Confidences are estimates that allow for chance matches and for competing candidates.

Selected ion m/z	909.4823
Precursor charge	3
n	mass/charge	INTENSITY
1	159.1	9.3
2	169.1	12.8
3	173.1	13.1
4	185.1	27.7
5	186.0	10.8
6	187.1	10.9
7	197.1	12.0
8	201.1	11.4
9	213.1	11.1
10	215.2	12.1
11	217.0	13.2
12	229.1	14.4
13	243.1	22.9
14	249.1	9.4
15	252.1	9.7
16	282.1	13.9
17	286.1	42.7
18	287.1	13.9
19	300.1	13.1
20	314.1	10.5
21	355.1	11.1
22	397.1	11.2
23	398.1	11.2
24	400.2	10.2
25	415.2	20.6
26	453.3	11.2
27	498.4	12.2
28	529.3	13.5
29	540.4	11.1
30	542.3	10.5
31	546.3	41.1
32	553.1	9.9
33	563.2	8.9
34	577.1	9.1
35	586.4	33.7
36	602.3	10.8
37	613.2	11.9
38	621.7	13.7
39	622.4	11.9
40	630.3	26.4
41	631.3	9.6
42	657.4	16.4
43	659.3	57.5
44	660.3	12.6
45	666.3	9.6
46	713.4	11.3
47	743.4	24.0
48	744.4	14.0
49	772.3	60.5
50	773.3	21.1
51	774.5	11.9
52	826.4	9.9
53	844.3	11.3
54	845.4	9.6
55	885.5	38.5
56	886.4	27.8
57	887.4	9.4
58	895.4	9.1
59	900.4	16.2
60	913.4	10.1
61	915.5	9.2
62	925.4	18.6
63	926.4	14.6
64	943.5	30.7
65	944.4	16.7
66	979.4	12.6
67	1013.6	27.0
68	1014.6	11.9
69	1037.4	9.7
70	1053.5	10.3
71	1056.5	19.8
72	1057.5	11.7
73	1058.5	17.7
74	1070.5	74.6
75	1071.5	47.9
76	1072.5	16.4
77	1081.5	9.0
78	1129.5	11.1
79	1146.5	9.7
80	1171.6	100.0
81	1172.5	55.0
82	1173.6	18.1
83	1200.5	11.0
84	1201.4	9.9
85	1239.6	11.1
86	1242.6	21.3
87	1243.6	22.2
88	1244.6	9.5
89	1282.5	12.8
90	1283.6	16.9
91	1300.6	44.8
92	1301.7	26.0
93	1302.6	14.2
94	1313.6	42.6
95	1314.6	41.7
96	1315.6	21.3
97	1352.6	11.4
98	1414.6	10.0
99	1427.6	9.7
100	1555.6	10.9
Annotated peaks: y1 185.1 | y2 286.1 | y3 415.2 | y4 546.3 | y5 659.3 | y6 772.3 | y7 885.5 | y8 1013.6 | y9 1070.5 | y11 1300.6 | b5 630.3 | b7 844.3 | b8 943.5 | b9 1056.5 | b11 1242.6 | b12 1313.6 | b12^2 657.4 | y3-H2O 397.1 | y3-NH3 398.1 | y9-NH3 1053.5 | y11-NH3 1283.6 | b7-H2O 826.4 | b8-H2O 925.4 | a2 249.1 | a5 602.3 | b10^2 or y10^2 586.4 | y10 or b10 1171.6 | b5 M+1 631.3 | y5 M+1 660.3 | y6 M+1 773.3 | y7 M+1 886.4 | b8 M+1 944.4 | y8 M+1 1014.6 | b9 M+1 1057.5 | y9 M+1 1071.5 | y11 M+1 1301.7 | b12 M+1 1314.6
Proposed sequence: LYDTHITVLDAALETGQLIIMETR(+10.01)
Assignment confidence: 0.98
Elemental formula: C114[13C]6H198N26[15N]4O39S | Theoretical neutral mass: 2725.4236 Da | Mass error: +0.5 ppm | Cleavages seen: 16 of 23 | Taxon: Homo sapiens | Precursor neutral mass: 2725.425 Da | Residues the ladder does not order: L1-H5, I6-T7, D10-A11, E14-T15

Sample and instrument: Origin (species): Homo sapiens. Data acquired on Orbitrap Fusion. Fragment masses are of low resolution, good to about 0.5 m/z.